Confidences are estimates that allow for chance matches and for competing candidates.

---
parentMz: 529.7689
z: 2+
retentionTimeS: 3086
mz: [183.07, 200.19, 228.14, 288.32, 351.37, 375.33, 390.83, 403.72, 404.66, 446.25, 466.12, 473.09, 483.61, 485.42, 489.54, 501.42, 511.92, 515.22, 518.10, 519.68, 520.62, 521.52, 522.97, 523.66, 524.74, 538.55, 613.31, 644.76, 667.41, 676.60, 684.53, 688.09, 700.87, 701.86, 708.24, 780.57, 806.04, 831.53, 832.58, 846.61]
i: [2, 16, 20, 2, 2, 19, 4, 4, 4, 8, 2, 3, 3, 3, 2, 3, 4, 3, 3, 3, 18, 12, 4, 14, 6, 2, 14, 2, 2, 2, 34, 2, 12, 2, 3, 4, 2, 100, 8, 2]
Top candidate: NLFAFDFGK 0.99
Mods: none
Chemical formula: C52H71N11O13
Monoisotopic mass: 1057.5233 Da
Mass error: -0.0 ppm
Intensity explained: 69%
Bond coverage: 5 of 8
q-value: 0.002
Specificity: one end was not made by the enzyme
Ion assignments: 200.19 = a2, 228.14 = b2, 351.37 = y3, 375.33 = b3, 446.25 = b4, 466.12 = y4, 520.62 = precursor-H2O^2+, 613.31 = y5, 667.41 = y6-NH3, 684.53 = y6, 708.24 = b6, 831.53 = y7, 832.58 = y7 iso1

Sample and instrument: The proteins underwent trypsin digestion. Acquisition instrument: LTQ Orbitrap. Fragment masses are of low resolution, good to about 0.5 m/z.